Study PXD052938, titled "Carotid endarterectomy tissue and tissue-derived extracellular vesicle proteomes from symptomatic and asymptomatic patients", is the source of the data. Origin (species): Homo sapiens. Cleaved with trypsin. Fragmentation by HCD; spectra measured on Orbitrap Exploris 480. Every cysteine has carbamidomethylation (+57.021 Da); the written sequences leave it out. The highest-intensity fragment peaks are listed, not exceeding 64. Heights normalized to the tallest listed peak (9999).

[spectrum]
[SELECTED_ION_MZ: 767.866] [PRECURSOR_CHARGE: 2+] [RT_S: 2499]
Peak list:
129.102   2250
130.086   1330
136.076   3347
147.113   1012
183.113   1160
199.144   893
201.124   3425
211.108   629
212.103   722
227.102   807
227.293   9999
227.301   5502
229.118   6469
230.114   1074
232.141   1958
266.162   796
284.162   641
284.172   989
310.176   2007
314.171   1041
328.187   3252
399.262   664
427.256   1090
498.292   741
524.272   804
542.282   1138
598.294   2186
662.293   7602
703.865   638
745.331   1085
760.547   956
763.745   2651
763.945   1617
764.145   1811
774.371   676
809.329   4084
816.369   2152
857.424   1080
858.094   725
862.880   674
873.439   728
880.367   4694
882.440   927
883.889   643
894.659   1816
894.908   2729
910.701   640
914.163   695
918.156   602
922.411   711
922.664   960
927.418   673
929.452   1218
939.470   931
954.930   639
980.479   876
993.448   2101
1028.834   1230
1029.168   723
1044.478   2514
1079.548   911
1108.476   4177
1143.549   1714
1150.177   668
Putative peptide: EVVVDLAM[Oxidation]PM[Oxidation]ADGR - 0.99
Modifications: oxidation on M8 and oxidation on M10
Formula: C63H107N17O23S2
Monoisotopic mass: 1533.7167 Da
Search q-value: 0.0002
Source protein: Prostacyclin synthase (PTGIS, Q16647)
Location: 360-373
Measured neutral mass: 1533.717 Da
Peaks accounted for: a2 = 201.124; b2-H2O = 211.108; b2 = 229.118; y2 = 232.141; b3-H2O = 310.176; int VVD = 314.171; b3 = 328.187; a4 = 399.262; b4 = 427.256; b5-H2O = 524.272; b5 = 542.282; y6-CH4SO = 598.294; y6 = 662.293; y7-CH4SO = 745.331; y7 = 809.329; y8-CH4SO = 816.369; b8 = 873.439; y8 = 880.367; y9-CH4SO = 929.452; y9 = 993.448; y10-CH4SO = 1044.478; y10 = 1108.476; y11-CH4SO = 1143.549